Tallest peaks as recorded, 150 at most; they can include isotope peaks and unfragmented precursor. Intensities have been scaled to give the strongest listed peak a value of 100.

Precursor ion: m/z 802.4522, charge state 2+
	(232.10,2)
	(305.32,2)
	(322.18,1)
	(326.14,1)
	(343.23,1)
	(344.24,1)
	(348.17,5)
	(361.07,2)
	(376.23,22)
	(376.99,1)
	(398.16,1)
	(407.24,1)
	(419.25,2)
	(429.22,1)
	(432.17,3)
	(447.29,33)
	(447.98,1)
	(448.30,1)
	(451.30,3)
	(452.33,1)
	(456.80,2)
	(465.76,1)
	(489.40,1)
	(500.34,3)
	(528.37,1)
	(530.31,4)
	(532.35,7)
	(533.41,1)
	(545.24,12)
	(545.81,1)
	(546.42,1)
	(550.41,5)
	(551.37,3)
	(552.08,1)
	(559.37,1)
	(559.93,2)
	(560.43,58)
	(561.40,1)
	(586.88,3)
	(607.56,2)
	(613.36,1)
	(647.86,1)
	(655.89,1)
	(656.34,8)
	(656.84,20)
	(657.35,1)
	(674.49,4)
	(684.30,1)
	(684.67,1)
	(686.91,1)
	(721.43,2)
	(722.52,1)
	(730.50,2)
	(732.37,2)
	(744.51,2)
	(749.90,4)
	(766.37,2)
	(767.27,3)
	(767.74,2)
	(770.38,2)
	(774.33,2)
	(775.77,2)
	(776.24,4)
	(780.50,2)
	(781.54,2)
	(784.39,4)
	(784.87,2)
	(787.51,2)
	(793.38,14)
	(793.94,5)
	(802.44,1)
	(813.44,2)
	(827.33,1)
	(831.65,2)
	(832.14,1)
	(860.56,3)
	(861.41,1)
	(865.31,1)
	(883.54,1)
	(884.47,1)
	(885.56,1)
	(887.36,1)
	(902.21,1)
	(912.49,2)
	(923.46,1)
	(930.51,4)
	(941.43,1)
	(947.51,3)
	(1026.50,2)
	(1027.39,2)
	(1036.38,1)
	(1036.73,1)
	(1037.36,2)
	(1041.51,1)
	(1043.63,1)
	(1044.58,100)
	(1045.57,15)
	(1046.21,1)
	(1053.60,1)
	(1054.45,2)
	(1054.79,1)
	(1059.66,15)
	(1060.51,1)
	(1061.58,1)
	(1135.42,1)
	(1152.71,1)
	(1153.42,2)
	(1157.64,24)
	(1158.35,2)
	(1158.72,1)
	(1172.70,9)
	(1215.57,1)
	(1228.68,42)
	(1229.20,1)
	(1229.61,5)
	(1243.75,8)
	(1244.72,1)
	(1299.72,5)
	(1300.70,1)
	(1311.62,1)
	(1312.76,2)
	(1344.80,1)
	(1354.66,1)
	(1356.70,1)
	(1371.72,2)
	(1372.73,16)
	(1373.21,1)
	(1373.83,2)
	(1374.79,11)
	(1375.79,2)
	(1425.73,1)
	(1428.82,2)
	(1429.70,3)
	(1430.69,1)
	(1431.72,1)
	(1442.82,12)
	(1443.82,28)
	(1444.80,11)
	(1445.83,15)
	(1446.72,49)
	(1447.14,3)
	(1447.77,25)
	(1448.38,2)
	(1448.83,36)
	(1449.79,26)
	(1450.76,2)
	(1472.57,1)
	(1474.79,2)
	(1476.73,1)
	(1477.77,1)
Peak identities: 232.10 y2 +GR, 432.17 y4 +AE, 545.24 y5 +L, 674.49 y6 +E, 860.56 y8 +SV, 947.51 y9 +S, 1044.58 y10 +P, 1157.64 y11 +L, 1228.68 y12 +A, 376.23 b1 +[+304.2071]-A, 447.29 b2 +A, 560.43 b3 +L, 1059.66 b8, 1172.70 b9 +L, 1243.75 b10 +A, 1372.73 b11 +E, 1429.70 b12 +G, 656.34 y6-H2O, 1026.50 y10-H2O, 912.49 b7-H2O, 348.17 a1, 532.35 a3, 793.38 p-H2O++, 561.40 b3 isotope, 861.41 y8 isotope, 1027.39 y10-H2O isotope, 1045.57 y10 isotope, 1060.51 b8 isotope, 1244.72 b10 isotope, 1430.69 b12 isotope
Best candidate: [+304.2071]-AALPSSVELAEGR 0.99
Chemical formula: C63[13C]7H119N17[15N]2O23 | Matched intensity: 50% | Bonds covered: 11 of 12 | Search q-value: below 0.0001 | Source protein: Transferase (KY5_1644c, A0A291Q4Z4) | Position in protein: 78-90 | Taxon: Streptomyces formicae | Measured neutral mass: 1602.890 Da | Order not fixed by the main ion series: S6-V7

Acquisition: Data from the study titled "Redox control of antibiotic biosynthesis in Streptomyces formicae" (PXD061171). In terms of species, the sample is from Streptomyces formicae. The study examines how the formicamycin biosynthetic gene cluster in Streptomyces formicae is regulated by its pathway-specific regulators, including the redox-sensitive MarR-family repressor ForJ. Whole-cell proteomics compared wild type with a forJ deletion mutant grown on solid medium, using TMT16plex multiplexing with high-pH reversed-phase fractionation. Enzyme used for proteolysis: trypsin. Instrument and fragmentation method: Orbitrap Eclipse, CID. The fragment scans are low resolution (about ±0.5 m/z).